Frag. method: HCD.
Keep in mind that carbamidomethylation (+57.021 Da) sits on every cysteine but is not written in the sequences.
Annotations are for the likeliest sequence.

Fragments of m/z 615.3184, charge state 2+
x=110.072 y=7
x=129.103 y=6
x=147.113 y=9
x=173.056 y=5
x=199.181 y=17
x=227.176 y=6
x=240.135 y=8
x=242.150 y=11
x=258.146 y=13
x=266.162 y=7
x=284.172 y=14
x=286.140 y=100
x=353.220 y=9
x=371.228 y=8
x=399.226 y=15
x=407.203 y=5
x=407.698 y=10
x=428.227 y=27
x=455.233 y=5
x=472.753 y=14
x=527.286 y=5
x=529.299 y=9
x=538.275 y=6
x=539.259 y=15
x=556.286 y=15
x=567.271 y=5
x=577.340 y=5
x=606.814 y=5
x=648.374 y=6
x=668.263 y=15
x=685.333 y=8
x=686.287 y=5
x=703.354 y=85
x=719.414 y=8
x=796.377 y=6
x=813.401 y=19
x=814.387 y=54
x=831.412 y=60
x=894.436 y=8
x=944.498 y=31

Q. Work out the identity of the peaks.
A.
110.072	immonium H
129.103	y1-H2O+
147.113	y1+
173.056	b2+
199.181	internal LL-CO
227.176	internal LL
242.150	internal LQ
258.146	a3+
266.162	y2-H2O+
284.172	y2+
286.140	b3+
371.228	a4+
399.226	b4+
407.203	y7-H2O++
407.698	y7-NH3++
428.227	y4+
472.753	y8++
527.286	b5+
529.299	y9++
538.275	y5-H2O+
539.259	y5-NH3+
556.286	y5+
703.354	y6+
813.401	y7-H2O+
814.387	y7-NH3+
831.412	y7+
944.498	y8+

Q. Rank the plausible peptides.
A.
  GDLLQFQGSHK: 99%